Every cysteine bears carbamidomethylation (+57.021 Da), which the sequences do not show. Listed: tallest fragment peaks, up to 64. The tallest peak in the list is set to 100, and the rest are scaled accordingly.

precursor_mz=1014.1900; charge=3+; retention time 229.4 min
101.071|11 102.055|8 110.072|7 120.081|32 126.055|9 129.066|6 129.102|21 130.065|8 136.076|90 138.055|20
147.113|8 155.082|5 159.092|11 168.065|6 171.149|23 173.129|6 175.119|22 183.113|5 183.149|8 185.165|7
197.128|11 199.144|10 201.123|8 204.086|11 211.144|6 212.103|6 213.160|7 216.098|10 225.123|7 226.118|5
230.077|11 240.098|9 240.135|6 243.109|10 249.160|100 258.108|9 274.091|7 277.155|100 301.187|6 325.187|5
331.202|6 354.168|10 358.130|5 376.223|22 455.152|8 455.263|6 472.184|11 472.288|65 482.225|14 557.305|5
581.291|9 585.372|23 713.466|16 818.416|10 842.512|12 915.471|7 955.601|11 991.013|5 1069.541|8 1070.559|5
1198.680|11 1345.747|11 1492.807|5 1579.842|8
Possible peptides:
  YLVVNDNQISQWSFFNELEKLPSLR picked at isotope +1 (prob. 0.80)
  anything else (prob. 0.20)
Peak labels: 101.07 [immonium Q], 102.06 [immonium E], 120.08 [immonium F], 136.08 [immonium Y], 159.09 [immonium W], 171.15 [int. VV-CO], 173.13 [int. IS-CO], 175.12 [y1], 183.11 [int. IS-H2O], 183.15 [int. LP-CO], 185.17 [int. LV-CO], 199.14 [int. VV], 201.12 [int. IS], 211.14 [int. LP], 213.16 [int. LV], 216.10 [int. SQ], 230.08 [int. ND], 243.11 [int. NQ], 249.16 [a2], 277.16 [b2], 376.22 [b3], 455.26 [y4-NH3], 472.29 [y4], 585.37 [y5], 713.47 [y6], 842.51 [y7], 955.60 [y8], 991.01 [y16++], 1198.68 [y10], 1345.75 [y11], 1492.81 [y12], 1579.84 [y13]

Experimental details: The sample was obtained from Homo sapiens. The sample: strain: HUVEC (primary human umbilical vein endothelial cells); material: endothelial cells; treatment: interleukin 1-beta; extract: cytoplasmic fraction; method: Q Exactive, data-dependent acquisition, label-free. Protease for the digest: trypsin. The data were collected using HCD fragmentation.